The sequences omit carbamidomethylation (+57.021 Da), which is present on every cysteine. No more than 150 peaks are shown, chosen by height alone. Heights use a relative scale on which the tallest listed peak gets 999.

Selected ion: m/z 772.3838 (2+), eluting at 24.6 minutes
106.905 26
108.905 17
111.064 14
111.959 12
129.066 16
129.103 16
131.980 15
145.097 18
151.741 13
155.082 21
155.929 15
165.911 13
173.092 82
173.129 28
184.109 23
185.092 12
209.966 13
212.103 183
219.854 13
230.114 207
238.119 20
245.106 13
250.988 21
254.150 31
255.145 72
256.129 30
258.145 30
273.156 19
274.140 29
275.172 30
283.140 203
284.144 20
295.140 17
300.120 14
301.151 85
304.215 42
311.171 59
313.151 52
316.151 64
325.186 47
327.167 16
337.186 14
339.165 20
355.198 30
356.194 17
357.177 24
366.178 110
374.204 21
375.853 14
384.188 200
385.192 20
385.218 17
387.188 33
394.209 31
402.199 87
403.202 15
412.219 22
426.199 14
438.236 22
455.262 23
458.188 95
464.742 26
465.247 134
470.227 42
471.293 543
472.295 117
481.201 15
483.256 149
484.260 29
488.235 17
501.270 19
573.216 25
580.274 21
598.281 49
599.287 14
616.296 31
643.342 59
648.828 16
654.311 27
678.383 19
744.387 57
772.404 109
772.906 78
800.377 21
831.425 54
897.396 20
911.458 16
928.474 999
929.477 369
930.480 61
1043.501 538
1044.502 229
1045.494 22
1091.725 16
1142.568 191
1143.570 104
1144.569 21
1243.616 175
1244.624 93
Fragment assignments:
- 928.474: y9
- 471.293: y4
- 1043.501: y10
- 929.477: y9 isotope
- 1044.502: y10 isotope
- 230.114: b3
- 283.140: b4-H2O
- 384.188: b5-H2O
- 1142.568: y11
- 212.103: b3-H2O
- 1243.616: y12
- 483.256: b6-H2O
- 472.295: y4 isotope
- 1143.570: y11 isotope
- 458.188: int PSTGD
- 1244.624: y12 isotope
- 402.199: b5
- 301.151: b4
- 173.092: int AT
- 316.151: int TVD
- 930.480: y9 2nd isotope
- 643.342: y6
- 744.387: y7
- 831.425: y8
- 598.281: b7-H2O
- 325.186: int PVQ
- 387.188: int ATVD
- 616.296: b7
- 258.145: y2-NH3
- 256.129: int TAT-H2O
- 275.172: y2
- 484.260: b6-H2O isotope
- 274.140: int TAT
- 464.742: y9^2
- 800.377: b9
- 155.082: int AT-H2O
- 1144.569: y11 2nd isotope
- 374.204: a5
- 284.144: b4-H2O isotope
- 385.192: b5-H2O isotope
- 273.156: a4
- 501.270: b6
- 145.097: int AT-CO
- 648.828: y13-H2O^2
- 129.066: b2
- 129.103: y1-H2O
- 403.202: b5 isotope
- 599.287: b7-H2O isotope
- 300.120: int DPS
- 185.092: int PS
Sequence: GATATVDPSTGDPVQK
Estimated confidence: 99%
Mods: none | Calculated mass: 1542.7526 Da | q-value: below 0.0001

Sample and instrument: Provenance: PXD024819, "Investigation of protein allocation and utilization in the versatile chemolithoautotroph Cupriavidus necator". Species: Cupriavidus necator H16. Sample conditions: strain: H16 (DSM 428); genome: GCA_000009285.2; material: whole cells; setting: chemostat steady state; medium: minimal medium, ammonium limitation (fructose carbon source); dilution rate: 0.20 per hour. Enzymatic digestion was performed using trypsin. Mass spectrometer Q Exactive HF, fragmentation HCD.